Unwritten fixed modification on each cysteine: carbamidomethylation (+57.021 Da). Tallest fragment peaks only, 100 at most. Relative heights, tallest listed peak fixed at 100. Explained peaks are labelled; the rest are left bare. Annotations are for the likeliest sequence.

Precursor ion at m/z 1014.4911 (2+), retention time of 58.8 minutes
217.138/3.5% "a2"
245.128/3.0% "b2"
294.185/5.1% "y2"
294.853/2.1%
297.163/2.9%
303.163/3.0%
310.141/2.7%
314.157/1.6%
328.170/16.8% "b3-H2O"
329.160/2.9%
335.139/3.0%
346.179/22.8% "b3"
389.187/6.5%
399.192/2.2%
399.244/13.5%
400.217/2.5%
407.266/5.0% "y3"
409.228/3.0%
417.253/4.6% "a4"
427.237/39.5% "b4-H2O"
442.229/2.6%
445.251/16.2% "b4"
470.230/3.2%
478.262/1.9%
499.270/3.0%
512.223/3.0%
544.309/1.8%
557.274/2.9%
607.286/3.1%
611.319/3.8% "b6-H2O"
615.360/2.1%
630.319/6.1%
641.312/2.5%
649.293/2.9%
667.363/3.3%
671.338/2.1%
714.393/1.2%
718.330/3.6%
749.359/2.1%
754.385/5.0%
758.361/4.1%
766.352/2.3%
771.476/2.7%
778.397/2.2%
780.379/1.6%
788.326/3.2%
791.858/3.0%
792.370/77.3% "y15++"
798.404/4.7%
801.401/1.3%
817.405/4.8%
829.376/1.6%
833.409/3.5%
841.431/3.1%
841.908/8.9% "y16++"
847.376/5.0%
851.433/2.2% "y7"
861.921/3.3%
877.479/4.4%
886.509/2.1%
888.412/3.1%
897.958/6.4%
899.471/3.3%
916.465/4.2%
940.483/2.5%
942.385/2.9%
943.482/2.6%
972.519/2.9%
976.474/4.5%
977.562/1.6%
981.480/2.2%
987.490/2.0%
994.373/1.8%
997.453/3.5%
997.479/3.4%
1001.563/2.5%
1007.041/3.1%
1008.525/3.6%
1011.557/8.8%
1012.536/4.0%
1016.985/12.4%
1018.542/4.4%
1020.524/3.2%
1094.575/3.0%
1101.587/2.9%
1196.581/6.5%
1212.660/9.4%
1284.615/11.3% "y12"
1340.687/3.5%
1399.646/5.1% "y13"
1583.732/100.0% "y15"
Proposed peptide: LMTVPSDSTTGSSGNWLFK (confidence 0.90)
Formula: C89H138N22O30S
Monoisotopic mass: 2026.9670 Da
Error: +0.3 ppm
Explained intensity: 55%
Cleavages seen: 8 of 18
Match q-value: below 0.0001
Protein's organism: Arabidopsis thaliana
Residues whose order the peaks leave open: L1-M2, P5-S6, S8-S12, S13-W16, F18-K19

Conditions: The sample was taken from Arabidopsis thaliana. Experimental condition: extract: IgG bead affinity purification, in-gel tryptic digest. Digestion was done with trypsin. MS instrument: maXis.